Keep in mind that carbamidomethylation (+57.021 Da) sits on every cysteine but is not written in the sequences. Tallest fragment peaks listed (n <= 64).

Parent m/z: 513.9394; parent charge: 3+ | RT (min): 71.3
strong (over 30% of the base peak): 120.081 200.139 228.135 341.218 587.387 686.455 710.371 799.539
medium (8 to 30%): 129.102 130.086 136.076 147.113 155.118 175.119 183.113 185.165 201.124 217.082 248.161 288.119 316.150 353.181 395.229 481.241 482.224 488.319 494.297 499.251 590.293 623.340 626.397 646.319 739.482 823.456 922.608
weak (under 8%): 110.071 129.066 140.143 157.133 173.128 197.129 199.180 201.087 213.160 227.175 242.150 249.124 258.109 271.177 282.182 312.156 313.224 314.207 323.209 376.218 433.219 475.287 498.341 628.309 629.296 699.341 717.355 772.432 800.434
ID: QLGAEFALSEVFTK
Posterior probability: 99%
Modifications: none | Theoretical neutral mass: 1538.7981 Da | Intensity explained: 28% | Cleavages seen: 10 of 13 | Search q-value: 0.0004 | Precursor neutral mass: 1538.796 Da
Assignments: imm(F) at 120.081, y6 at 710.371, y3 at 395.229, y2 at 248.161, y4 at 494.297, y7 at 823.456, y1-H2O at 129.102, y1 at 147.113, b6 at 646.319, b4-NH3 at 353.181, b5 at 499.251, y5 at 623.340, internal-SEV at 316.150, b5-NH3 at 482.224, y1-NH3 at 130.086, b5-H2O at 481.241, b6-H2O at 628.309, b2 at 242.150, internal-GAE at 258.109, b7 at 717.355, b6-NH3 at 629.296, b7-H2O at 699.341, a3 at 271.177
Looks chimeric with: NLLVVSLLR, charge 2, m/z 513.84; its peaks: y1 at 175.119, b2 at 228.135, b3 at 341.218, y4 at 488.319, y5 at 587.387, y6 at 686.455, y7 at 799.539

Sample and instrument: Protease: trypsin. Precursors were fragmented using HCD; instrument: Orbitrap Exploris 480.